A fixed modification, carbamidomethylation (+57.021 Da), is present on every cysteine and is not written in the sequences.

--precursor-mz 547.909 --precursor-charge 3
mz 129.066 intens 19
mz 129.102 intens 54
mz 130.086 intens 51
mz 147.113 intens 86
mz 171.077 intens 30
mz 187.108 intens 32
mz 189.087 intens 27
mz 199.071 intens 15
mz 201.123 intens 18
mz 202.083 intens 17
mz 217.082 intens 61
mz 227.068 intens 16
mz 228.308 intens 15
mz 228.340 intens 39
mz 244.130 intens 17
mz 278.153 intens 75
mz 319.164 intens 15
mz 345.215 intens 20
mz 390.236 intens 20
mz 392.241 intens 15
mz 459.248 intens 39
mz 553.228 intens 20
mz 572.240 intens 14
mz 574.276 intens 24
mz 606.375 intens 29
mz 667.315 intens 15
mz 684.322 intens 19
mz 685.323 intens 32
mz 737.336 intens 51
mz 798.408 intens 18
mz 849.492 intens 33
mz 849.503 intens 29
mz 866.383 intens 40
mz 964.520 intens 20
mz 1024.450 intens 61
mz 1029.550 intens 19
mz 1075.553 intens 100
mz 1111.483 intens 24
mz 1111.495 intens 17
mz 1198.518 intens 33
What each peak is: b(2) at 217.08, y(8) at 1024.45, y(5) at 737.34, y(6) at 866.38, y(3) at 459.25, y(10) at 1198.52, a(2) at 189.09, y(4) at 574.28, y(9) at 1111.48, b(2)-H2O at 199.07
Proposed sequence: TDLNSSGTEYDHFR
Estimated probability: 99%
Modified residues: none
Molecular formula: C69H100N20O27
Monoisotopic mass: 1640.7067 Da
Protein: Tfp pilus assembly protein PilX (NCTC10529_01296, A0AAX2J3V8)
Residues: 165-178
Organism: Kingella kingae
Precursor neutral mass: 1640.705 Da

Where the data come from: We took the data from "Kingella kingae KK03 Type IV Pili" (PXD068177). The analysed material came from Kingella kingae PYKK081. Proteomic identification of proteins in purified type IV pili from wild-type Kingella kingae strain KK03, used to find the minor pilins that make up the pilus. A single pilus preparation was analysed; the rest of the study used genetics, adherence, motility and transformation assays. Conditions of this sample: strain: KK03; genotype: wild type; material: purified type IV pili; medium: chocolate agar. Digestion protease: trypsin. What were the spectra measured on? Orbitrap Exploris 480.